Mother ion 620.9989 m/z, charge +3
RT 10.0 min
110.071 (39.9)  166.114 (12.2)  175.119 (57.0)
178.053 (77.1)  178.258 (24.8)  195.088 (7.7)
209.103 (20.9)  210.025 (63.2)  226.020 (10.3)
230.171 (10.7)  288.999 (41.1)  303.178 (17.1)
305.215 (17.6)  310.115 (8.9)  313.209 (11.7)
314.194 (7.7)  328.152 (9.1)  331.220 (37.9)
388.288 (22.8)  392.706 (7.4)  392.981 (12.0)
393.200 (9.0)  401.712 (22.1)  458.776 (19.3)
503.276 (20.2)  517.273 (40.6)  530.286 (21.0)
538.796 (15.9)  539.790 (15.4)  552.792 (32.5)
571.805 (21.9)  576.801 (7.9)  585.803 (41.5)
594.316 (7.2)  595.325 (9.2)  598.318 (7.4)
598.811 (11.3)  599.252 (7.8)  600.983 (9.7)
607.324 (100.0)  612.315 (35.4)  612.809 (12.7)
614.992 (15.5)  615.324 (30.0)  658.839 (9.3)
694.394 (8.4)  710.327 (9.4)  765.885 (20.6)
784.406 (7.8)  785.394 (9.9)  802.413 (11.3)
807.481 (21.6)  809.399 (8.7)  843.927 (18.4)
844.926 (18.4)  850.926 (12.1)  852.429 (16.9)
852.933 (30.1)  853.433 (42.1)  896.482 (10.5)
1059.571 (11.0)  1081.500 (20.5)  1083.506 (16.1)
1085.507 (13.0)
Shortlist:
#1 [TMTpro]-H[Oxidation]HVLHDQEVDRR 0.35
#2 [TMTpro]-HH[Oxidation]VLHDQEVDRR 0.35
#3 something unlisted 0.30
Localization is not certain.
Peak labels (top candidate):
175.12,y1
331.22,y2
166.11,y2++
802.41,y6
401.71,y6++
595.33,b2
694.39,b3
807.48,b4
1059.57,b6
530.29,b6++
594.32,b7++
658.84,b8++
765.89,b10++
843.93,b11++
313.21,y2-H2O
314.19,y2-NH3
784.41,y6-H2O
785.39,y6-NH3
392.71,y6-H2O++
393.20,y6-NH3++
585.80,b7-NH3++
614.99,prec-H2O+++
615.32,prec-NH3+++
110.07,imm(H)
305.22,cleaved tag

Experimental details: The sample originates from Mus musculus. Sample conditions: material: heart. Proteins were digested with trypsin. Instrument: Orbitrap Fusion Lumos, HCD.